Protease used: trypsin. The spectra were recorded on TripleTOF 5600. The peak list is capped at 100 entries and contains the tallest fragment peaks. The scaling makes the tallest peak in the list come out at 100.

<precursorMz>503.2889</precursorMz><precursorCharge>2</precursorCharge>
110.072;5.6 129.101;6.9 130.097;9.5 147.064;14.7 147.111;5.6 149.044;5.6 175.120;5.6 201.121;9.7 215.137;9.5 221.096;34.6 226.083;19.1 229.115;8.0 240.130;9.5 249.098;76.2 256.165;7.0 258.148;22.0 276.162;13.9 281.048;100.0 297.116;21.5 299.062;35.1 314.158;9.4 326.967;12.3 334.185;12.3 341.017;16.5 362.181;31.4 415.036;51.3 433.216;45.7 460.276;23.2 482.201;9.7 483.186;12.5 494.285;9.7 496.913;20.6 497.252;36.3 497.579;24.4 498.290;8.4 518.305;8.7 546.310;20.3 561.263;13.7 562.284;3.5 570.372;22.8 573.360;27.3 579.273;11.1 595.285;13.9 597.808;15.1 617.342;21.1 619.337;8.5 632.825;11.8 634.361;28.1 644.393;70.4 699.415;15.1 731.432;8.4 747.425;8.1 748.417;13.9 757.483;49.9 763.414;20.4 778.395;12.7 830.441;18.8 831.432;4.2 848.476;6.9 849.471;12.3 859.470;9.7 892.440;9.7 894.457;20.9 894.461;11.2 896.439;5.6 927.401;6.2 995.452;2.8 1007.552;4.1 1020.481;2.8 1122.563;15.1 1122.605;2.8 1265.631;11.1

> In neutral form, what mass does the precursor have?
Result 1004.563 Da; calc: (m/z − 1.00728) × 2.

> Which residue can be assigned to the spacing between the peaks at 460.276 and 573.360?
Here the gap is 113.084, a match for leucine or isoleucine (L/I) with its residue mass of 113.084.

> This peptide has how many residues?
It contains 9 residues.

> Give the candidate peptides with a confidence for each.
* (-17.03)-QHIALALEK | very high

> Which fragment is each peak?
110.072  imm H
129.101  y1-H2O
147.111  y1
249.098  b2
256.165  int. ALA
258.148  y2-H2O
334.185  a3
362.181  b3
433.216  b4
460.276  y4
494.285  precursor-H2O^2+
518.305  a5
546.310  b5
573.360  y5
617.342  b6
644.393  y6
757.483  y7
859.470  b8

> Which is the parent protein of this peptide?
MICOS complex subunit MIC60 (A0A481C5P1), residues 428 to 436; number of other genes with the same peptide: 14.